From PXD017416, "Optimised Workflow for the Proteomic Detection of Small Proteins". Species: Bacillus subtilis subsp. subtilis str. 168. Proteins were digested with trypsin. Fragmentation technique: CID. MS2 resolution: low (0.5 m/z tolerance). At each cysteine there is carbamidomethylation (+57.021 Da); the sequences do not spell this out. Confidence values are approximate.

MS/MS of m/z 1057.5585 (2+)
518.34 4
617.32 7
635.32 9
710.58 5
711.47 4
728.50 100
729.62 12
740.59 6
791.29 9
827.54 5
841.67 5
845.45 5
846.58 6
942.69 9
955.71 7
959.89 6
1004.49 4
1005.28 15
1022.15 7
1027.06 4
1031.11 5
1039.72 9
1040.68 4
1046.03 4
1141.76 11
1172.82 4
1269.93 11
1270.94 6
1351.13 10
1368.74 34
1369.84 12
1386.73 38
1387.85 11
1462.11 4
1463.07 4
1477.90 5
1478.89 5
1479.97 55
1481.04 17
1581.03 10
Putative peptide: GFEEATPIQAQTIPLGLSNK
Chance of being right: 0.90
Alternatives: none found
Chemical formula: C94H152N24O31; Theoretical neutral mass: 2113.1055 Da; Intensity explained: 80%; Cleavages seen: 8 of 19; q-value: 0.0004; From protein: DEAD-box ATP-dependent RNA helicase CshA (cshA, P96614); Protein positions: 22-41; Observed mass: 2113.102 Da; Specificity: one end was not made by the enzyme; Stretches of unproven order: G1-A5, P7-I8, A10-Q11, P14-L15, G16-K20
Peak assignments:
mz,ion
518.34,y5
728.50,y7
841.67,y8
942.69,y9
1141.76,y11
1269.93,y12
1479.97,y14
740.59,y14^2
1581.03,y15
791.29,y15^2
635.32,b6
845.45,b8
1172.82,b11
1386.73,b13
710.58,y7-18
1463.07,y14-17
617.32,b6-18
827.54,b8-18
1368.74,b13-18
729.62,y7 iso1
1270.94,y12 iso1
1369.84,b13-18 iso1
1387.85,b13 iso1
1481.04,y14 iso1